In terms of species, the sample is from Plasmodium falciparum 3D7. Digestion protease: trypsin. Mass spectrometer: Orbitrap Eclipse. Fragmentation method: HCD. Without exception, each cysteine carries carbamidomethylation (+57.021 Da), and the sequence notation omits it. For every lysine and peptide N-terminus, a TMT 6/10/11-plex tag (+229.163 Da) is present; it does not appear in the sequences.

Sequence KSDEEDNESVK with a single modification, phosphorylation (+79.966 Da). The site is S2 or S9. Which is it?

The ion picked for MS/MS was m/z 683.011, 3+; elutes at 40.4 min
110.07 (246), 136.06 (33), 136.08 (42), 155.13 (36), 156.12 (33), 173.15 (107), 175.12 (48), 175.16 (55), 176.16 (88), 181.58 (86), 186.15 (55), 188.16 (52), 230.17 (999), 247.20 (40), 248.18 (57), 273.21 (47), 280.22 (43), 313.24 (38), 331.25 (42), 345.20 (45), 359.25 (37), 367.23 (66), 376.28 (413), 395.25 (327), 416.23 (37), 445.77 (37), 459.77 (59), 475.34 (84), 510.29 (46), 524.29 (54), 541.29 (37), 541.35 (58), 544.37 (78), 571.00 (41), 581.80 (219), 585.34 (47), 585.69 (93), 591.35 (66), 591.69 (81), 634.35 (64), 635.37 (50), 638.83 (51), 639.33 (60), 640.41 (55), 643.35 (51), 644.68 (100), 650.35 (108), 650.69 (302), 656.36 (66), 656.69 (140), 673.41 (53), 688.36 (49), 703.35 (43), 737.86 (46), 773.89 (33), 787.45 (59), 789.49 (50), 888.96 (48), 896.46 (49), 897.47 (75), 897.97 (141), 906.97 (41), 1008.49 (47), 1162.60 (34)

There is a fit between b3 2+ at 395.25, b4 2+ at 459.77 and b6 2+ at 581.80 and S9, and none between b3 2+ at 395.25, b4 2+ at 459.77 and b6 2+ at 581.80 and S2. site: S9 | peptide: KSDEEDNES(+79.97)VK.

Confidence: high, 99%
Ions assigned: intact tag 230.17, y1 376.28, b3 2+ 395.25, b6 2+ 581.80, prec-H3PO4 3+ 650.35, y2 475.34, y3-H3PO4 544.37, b7 2+ isotope 639.33, b4 2+ 459.77, y5-H3PO4 787.45, b5 2+ 524.29, y4-H3PO4 673.41, b7 2+ 638.83, b3 789.49, b9-H3PO4 2+ 737.86, b8 2+ 703.35, y1-NH3 359.25, b6 1162.60